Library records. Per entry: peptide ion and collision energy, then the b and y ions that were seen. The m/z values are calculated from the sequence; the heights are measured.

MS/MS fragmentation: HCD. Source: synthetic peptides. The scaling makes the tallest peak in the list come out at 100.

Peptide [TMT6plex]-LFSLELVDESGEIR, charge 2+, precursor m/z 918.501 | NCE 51
> 175.119(100) y1
> 288.203(57) y2
> 343.254(86) b1
> 417.246(2) y3
> 474.267(5) y4
> 490.323(46) b2
> 561.299(16) y5
> 577.355(65) b3
> 690.342(14) y6
> 690.439(24) b4
> 805.369(2) y7
> 819.481(48) b5
> 932.565(7) b6
> 1017.521(2) y9
> 1146.661(1) b8

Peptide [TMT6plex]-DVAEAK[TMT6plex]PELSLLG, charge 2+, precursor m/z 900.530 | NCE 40
> 189.123(6) y2
> 345.197(100) b1
> 444.266(40) b2
> 515.303(33) b3
> 536.824(56) b6^2
> 585.350(5) b7^2
> 644.345(49) b4
> 649.871(69) b8^2
> 706.414(26) b9^2
> 715.382(30) b5
> 728.435(10) y12^2
> 749.930(33) b10^2
> 806.472(5) b11^2
> 863.014(1) b12^2
> 1072.640(5) b6
> 1085.677(2) y8
> 1156.714(1) y9
> 1298.736(2) b8
> 1455.862(1) y12

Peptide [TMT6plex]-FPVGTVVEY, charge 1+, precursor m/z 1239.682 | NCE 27
> 377.239(77) b1
> 410.192(1) y3
> 474.291(9) b2
> 573.360(50) b3
> 630.381(19) b4
> 667.330(2) y6
> 731.429(54) b5
> 830.497(100) b6
> 863.451(95) y8
> 929.566(89) b7
> 1058.608(86) b8

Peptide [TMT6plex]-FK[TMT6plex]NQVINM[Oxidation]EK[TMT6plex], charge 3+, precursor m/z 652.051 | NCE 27
> 326.681(1) y3^2
> 376.276(7) y1
> 377.239(1) b1
> 383.702(4) y4^2
> 424.773(1) b3^2
> 440.244(2) y5^2
> 488.803(9) b4^2
> 505.318(5) y2
> 538.337(33) b5^2
> 594.879(36) b6^2
> 651.900(100) b7^2
> 725.418(3) b8^2
> 766.397(10) y4
> 789.458(2) y9^2
> 789.939(3) b9^2
> 879.481(5) y5
> 1075.666(1) b5

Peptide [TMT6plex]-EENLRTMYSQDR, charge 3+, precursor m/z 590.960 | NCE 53
> 175.119(100) y1
> 290.146(8) y2
> 359.213(52) b1
> 418.204(4) y3
> 436.245(7) b5^2
> 486.769(3) b6^2
> 488.255(45) b2
> 505.237(10) y4
> 602.298(47) b3
> 668.300(8) y5
> 715.382(11) b4
> 799.340(4) y6
> 900.388(4) y7

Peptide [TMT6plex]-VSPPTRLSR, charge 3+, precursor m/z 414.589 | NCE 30
> 175.119(23) y1
> 262.151(8) y2
> 266.172(2) y4^2
> 316.696(1) y5^2
> 329.239(16) b1
> 365.222(2) y6^2
> 375.235(18) y3
> 413.748(21) y7^2
> 416.271(100) b2
> 434.266(11) b6^2
> 457.264(35) y8^2
> 490.808(3) b7^2
> 513.323(3) b3
> 534.324(16) b8^2
> 711.424(3) b5
> 729.437(3) y6
> 826.489(3) y7
> 913.521(3) y8

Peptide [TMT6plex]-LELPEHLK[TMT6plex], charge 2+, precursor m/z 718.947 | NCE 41
> 343.254(33) b1
> 376.276(56) y1
> 426.761(1) y5^2
> 472.297(100) b2
> 474.771(1) b6^2
> 489.360(37) y2
> 585.381(47) b3
> 626.419(32) y3
> 682.434(2) b4
> 755.461(3) y4
> 811.476(25) b5
> 852.514(49) y5
> 948.535(14) b6
> 965.598(7) y6
> 1061.619(3) b7
> 1094.641(7) y7